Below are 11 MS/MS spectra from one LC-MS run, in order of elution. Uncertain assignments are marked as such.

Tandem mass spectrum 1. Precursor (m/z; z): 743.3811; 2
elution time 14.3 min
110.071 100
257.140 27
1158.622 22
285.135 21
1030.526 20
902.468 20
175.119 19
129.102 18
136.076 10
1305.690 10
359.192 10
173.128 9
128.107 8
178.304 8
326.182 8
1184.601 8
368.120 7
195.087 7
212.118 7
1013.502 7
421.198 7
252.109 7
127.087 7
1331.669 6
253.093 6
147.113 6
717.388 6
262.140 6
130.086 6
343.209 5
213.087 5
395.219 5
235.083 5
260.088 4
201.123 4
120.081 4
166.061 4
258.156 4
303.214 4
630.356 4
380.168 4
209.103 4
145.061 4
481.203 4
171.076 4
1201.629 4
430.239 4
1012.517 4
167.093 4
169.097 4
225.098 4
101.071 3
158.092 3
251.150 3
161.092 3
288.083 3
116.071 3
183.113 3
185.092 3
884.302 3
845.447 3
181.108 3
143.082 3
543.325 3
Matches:
1. HFK[Carbamyl]QGQSSLSPAR (strong, 85%)
Modifications: carbamylation on K3
Error: -0.5 ppm
Intensity explained: 57%
Fragment ions:
y1 175.119
y3 343.209
y4 430.239
y5 543.325
y6 630.356
y7 717.388
y8 845.447
y9 902.468
y10 1030.526
y11 1201.629
b2 285.135
y1-NH3 158.092
y3-NH3 326.182
y10-H2O 1012.517
y10-NH3 1013.502
y11-NH3 1184.601
y12-NH3 1331.669
a2 257.140
int. PA 169.097
int. SL-CO 173.128
int. SL-H2O 183.113
int. SP 185.092
int. SL 201.123
imm Q 101.071
imm H 110.071
imm F 120.081

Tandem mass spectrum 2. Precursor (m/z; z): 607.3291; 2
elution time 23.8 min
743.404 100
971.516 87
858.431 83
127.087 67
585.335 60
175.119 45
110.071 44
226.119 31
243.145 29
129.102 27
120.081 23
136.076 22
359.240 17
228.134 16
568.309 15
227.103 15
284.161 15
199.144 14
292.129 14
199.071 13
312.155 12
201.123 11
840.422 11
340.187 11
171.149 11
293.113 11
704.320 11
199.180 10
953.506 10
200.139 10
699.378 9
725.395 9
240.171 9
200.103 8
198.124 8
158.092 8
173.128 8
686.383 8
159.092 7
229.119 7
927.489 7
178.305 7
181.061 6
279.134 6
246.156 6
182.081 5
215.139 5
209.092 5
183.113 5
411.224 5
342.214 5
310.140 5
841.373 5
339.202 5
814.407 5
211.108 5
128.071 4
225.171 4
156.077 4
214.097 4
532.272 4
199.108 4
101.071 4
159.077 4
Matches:
1. AK[Carbamyl]LDGTPELAR (moderate, 65%)
2. [Carbamyl]-AKLDGTPELAR (very weak, 20%)
The site of the modification is ambiguous.
Fragment ions under the best match:
y1 175.119
y2 246.156
y3 359.240
y5 585.335
y6 686.383
y7 743.404
y8 858.431
y9 971.516
b2 243.145
y1-NH3 158.092
y3-NH3 342.214
y5-NH3 568.309
y7-H2O 725.395
y8-H2O 840.422
y9-H2O 953.506
b2-NH3 226.119
b3-NH3 339.202
int. GT 159.077
int. TP 199.108
int. LD-CO 201.123
int. PE-H2O 209.092
int. PE 227.103
int. LD 229.119
int. PEL 340.187
int. PELA 411.224

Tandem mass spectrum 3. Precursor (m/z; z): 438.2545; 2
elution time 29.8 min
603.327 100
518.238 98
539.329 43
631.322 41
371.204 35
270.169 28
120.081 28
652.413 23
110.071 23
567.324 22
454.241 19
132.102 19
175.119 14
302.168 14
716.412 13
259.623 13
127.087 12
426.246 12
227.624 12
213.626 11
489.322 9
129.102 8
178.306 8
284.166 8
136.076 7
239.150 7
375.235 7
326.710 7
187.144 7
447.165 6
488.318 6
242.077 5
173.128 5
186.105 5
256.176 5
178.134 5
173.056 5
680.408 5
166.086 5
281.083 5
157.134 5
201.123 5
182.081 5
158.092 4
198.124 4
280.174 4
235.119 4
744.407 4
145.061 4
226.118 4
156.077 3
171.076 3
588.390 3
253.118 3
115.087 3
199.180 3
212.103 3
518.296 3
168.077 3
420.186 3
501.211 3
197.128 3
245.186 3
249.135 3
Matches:
1. VRDM[Oxidation]LIL (very strong, 98%)
Modifications: oxidation on M4
Error: -0.2 ppm
Intensity explained: 49%
Fragment ions:
y1 132.102
y2 245.186
b2 256.176
b3 371.204
b4 518.238
b4++ 259.623
b5 631.322
b6 744.407
b2-NH3 239.150
b4-CH4SO 454.241
b4-NH3 501.211
b5-CH4SO 567.324
b6-CH4SO 680.408
a5 603.327
a6 716.412

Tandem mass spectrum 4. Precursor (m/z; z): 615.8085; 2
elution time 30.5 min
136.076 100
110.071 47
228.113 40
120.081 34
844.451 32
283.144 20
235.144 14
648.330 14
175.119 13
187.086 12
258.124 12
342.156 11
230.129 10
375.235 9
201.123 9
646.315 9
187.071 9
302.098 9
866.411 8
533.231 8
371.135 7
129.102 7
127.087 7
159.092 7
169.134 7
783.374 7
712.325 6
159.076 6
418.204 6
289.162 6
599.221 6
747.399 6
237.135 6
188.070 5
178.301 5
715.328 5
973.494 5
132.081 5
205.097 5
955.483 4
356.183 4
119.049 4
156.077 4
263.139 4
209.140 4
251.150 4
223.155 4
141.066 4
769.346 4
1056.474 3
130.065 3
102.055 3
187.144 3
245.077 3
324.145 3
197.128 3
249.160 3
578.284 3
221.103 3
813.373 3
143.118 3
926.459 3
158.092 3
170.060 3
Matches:
1. AWEPVSADSIR (very strong, 99%)
Modifications: none
Error: -1.3 ppm
Intensity explained: 19%
Fragment ions:
y1 175.119
y3 375.235
y6 648.330
y7 747.399
y8 844.451
y9 973.494
b2 258.124
y1-NH3 158.092
y9-H2O 955.483
a2 230.129
imm E 102.055
imm W 159.092

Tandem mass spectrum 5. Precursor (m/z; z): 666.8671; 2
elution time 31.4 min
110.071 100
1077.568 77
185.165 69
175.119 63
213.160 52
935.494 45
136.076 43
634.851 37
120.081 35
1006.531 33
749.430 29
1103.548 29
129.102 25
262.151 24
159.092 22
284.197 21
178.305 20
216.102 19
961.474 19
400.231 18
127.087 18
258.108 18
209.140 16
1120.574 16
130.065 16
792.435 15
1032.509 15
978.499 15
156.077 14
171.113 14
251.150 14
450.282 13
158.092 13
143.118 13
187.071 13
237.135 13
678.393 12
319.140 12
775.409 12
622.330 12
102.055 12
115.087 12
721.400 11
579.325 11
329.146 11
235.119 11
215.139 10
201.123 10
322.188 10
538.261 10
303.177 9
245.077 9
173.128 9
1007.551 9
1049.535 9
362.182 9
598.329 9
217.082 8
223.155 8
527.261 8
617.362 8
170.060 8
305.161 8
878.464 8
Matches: unknown

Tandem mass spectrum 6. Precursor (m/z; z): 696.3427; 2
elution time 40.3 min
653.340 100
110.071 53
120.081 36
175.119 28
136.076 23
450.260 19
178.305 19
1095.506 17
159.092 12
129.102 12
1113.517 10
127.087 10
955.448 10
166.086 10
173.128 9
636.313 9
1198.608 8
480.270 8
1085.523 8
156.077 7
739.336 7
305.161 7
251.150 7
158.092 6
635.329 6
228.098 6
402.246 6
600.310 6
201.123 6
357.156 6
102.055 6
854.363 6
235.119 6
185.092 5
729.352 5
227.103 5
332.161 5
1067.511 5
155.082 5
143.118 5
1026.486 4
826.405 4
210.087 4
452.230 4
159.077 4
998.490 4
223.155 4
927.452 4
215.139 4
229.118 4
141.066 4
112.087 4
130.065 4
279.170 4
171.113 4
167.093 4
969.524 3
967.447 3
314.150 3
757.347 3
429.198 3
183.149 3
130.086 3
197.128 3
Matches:
1. GALDSRPEEASLF (strong, 85%)
Modifications: none
Error: -1.4 ppm
Intensity explained: 21%
Fragment ions:
y1 166.086
y2 279.170
b6 600.310
b8 826.405
b9 955.448
b10 1026.486
b11 1113.517
b11-H2O 1095.506
a9 927.452
a10 998.490
a11 1085.523
imm E 102.055
imm R-NH3 112.087
imm F 120.081

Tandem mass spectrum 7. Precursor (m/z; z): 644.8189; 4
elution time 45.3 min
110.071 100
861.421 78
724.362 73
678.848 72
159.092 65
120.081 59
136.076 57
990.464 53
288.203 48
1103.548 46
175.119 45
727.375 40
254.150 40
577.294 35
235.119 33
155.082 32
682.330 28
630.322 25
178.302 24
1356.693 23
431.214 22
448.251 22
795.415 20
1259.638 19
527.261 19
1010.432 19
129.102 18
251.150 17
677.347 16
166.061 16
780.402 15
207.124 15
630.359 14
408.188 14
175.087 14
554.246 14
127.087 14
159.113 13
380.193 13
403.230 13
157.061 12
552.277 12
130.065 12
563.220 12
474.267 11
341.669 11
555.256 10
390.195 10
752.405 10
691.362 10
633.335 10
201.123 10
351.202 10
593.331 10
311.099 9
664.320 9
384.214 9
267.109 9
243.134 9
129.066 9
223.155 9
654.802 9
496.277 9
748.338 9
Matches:
1. [Formyl]-QGDPHGKFDLPPGVLEHFETATR (strong, 85%)
Modifications: formylation on the N-terminus
Error: +0.4 ppm
Intensity explained: 68%
Fragment ions:
y1 175.119
y4 448.251
y5 577.294
y6 724.362
y7 861.421
y7++ 431.214
y8 990.464
y9 1103.548
y9++ 552.277
y11 1259.638
y11++ 630.322
y12 1356.693
y12++ 678.848
y13++ 727.375
b1 157.061
b5 563.220
b7 748.338
b9 1010.432
b3-H2O 311.099
a1 129.066
int. PG-CO 127.087
int. PG 155.082
int. PH-CO 207.124
int. PH 235.119
int. LE 243.134
int. PGV 254.150
int. EH 267.109
int. PPGV 351.202
int. LEH 380.193
int. PGVLE 496.277
int. LEHF 527.261
int. PPGVLE 593.331
int. PGVLEH 633.335
int. PHGKFD 682.330
imm H 110.071
imm F 120.081

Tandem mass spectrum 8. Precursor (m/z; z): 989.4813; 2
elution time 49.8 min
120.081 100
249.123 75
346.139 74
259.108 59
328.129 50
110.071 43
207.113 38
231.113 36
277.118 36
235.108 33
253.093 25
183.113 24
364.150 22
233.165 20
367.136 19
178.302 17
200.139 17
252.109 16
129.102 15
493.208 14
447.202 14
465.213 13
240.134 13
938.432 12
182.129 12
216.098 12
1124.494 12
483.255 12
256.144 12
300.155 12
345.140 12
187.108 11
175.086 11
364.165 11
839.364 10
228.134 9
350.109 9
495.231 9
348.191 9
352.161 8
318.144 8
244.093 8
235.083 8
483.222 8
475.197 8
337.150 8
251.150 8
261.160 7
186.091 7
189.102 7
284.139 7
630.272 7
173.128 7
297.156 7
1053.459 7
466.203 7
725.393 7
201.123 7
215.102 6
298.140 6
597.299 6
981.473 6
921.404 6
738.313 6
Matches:
1. EFSFIADVTNEKNHDVL (moderate, 70%)
Fragment ions:
y4 483.255
y5 597.299
y6 725.393
b2 277.118
b3 364.150
b2-H2O 259.108
b3-H2O 346.139
b4-H2O 493.208
a2 249.123
int. IAD 300.155
int. TNE 345.140
int. SFI 348.191
int. HDV 352.161
int. NHD 367.136
int. NHDV 466.203
int. KNHD 495.231
imm H 110.071
imm F 120.081

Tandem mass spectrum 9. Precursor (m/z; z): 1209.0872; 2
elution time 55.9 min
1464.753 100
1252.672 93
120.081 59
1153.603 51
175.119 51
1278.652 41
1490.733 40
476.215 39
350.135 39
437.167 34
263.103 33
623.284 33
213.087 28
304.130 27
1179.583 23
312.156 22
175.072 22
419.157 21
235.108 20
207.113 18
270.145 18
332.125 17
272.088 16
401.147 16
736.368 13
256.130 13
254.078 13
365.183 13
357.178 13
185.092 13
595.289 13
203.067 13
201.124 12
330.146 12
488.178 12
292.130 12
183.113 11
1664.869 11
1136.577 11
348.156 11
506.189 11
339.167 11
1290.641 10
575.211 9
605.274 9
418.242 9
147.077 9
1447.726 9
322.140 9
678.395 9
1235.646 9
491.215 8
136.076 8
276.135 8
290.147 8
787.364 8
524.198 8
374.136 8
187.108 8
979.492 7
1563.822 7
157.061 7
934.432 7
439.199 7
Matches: no peptide assigned

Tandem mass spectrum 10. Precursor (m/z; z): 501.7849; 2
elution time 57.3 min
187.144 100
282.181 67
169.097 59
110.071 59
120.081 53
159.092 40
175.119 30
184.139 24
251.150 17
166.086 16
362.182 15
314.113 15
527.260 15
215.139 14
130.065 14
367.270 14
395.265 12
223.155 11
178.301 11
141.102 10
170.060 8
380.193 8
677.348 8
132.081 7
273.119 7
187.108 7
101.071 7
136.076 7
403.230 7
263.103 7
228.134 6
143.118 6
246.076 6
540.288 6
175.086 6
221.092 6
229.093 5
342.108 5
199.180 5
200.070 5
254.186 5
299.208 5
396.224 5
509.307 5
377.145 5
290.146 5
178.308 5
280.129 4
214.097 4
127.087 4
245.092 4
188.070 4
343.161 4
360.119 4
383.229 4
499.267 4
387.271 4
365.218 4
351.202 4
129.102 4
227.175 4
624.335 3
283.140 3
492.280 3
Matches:
1. TLPAIINNF (moderate, 65%)
Fragment ions:
y1 166.086
y2 280.129
b2 215.139
b4 383.229
y2-NH3 263.103
y3-NH3 377.145
b4-H2O 365.218
a2 187.144
int. LPA 282.181
int. LPAI 395.265
int. PAIIN 509.307
imm F 120.081

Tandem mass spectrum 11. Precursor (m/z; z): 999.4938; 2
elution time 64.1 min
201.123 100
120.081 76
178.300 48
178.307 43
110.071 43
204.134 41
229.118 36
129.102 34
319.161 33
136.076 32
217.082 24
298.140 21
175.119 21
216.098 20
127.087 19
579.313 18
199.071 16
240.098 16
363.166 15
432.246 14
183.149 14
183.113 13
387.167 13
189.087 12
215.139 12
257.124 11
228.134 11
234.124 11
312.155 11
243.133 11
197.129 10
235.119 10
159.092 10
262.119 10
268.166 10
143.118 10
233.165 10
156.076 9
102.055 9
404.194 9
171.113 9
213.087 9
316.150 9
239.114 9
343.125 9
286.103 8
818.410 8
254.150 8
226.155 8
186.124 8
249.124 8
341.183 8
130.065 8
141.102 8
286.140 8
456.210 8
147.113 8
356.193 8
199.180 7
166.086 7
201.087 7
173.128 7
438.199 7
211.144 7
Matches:
1. DLSESGLTNFVQQFLDGK (strong, 90%)
Modifications: none
Error: -0.6 ppm
Intensity explained: 42%
Fragment ions:
y1 147.113
y2 204.134
y3 319.161
y4 432.246
y5 579.313
b2 229.118
b3 316.150
y1-H2O 129.102
y2-H2O 186.124
y7-NH3 818.410
b3-H2O 298.140
a2 201.123
int. LDG 286.140
int. VQQ 356.193
int. TNF 363.166
int. QQF 404.194
imm E 102.055
imm F 120.081

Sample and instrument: Organism(s): Scylla paramamosain. The proteins were cleaved with trypsin. Run on Orbitrap Fusion Lumos, fragmented with HCD.